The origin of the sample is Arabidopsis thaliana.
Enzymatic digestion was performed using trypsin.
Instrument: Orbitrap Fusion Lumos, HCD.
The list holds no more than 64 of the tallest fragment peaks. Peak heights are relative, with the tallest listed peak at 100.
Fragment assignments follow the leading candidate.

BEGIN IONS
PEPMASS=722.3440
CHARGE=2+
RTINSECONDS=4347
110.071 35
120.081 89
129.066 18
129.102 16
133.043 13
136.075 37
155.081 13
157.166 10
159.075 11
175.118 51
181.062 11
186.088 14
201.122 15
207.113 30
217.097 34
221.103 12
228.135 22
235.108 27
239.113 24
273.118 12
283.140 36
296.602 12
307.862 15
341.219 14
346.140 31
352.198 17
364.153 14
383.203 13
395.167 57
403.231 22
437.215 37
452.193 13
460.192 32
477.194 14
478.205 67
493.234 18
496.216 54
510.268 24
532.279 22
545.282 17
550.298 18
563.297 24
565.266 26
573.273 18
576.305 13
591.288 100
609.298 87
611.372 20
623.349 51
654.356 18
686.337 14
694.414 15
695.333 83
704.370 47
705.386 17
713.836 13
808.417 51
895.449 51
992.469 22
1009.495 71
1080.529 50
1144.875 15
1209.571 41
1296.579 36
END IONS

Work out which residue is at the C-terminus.
Arginine, written R.

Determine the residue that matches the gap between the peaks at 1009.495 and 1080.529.
Subtraction gives 71.034, which matches the residue mass of alanine (A) (71.037).

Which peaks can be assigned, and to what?
175.118 → y1
403.231 → y3
695.333 → y5
808.417 → y6
895.449 → y7
1009.495 → y8
1080.529 → y9
1209.571 → y10
235.108 → b2
364.153 → b3
273.118 → y2-NH3
992.469 → y8-NH3
217.097 → b2-H2O
346.140 → b3-H2O
207.113 → a2
120.081 → Imm-F
136.075 → Imm-Y

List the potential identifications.
FSEANSLYELDR - 0.99

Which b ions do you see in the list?
b2 and b3.

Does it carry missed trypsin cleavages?
None present.

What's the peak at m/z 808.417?
The peak at m/z 808.417 comes from y6, that is, the last 6 residues (LYELDR), charge 1+.

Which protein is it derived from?
Protein KTI12 homolog (KTI12, Q9LMH0), residues 204 to 215 (other genes whose proteins hold it: 2).